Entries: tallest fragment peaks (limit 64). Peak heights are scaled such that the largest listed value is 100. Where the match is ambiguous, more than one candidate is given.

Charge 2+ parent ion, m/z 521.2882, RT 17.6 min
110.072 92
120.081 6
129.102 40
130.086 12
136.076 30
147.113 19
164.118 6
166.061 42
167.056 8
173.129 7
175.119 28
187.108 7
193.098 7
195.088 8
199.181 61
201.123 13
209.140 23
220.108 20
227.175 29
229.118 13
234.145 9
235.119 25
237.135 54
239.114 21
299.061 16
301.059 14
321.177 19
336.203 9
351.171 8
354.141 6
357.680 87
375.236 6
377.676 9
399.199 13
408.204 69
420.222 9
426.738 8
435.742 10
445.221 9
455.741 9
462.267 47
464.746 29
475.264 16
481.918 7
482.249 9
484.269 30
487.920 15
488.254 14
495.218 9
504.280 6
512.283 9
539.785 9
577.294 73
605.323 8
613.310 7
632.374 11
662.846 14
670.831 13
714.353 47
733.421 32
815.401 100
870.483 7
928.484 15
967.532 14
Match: ILTHDSSIR
Certainty: 0.99
Close rivals: n/a
Modifications: none; Elemental formula: C44H76N14O15; Calculated mass: 1040.5615 Da; Mass error: +0.4 ppm; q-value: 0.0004; From protein: Fibrinogen gamma chain (FGG, P02679); Residues: 126-134; Organism: Homo sapiens; Peptide ends: one end was not made by the enzyme
Fragment assignments: {"y1": 175.119, "y3": 375.236, "y4": 462.267, "y5": 577.294, "y6": 714.353, "y6++": 357.680, "y7": 815.401, "y7++": 408.204, "y8": 928.484, "y8++": 464.746, "b2": 227.175, "y7-H2O++": 399.199, "y8-H2O++": 455.741, "a2": 199.181, "precursor-H2O++": 512.283, "int(SI-CO)": 173.129, "int(SI)": 201.123, "int(TH)": 239.114, "int(THD)": 354.141, "immonium H": 110.072}

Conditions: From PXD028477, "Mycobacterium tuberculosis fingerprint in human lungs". Organisms in this study: Homo sapiens and Mycobacterium tuberculosis H37Rv. Experimental condition: material: exhaled breath condensate; extract: total protein, trypsin digest. The proteins underwent trypsin digestion. The measurements were made on Q Exactive HF-X.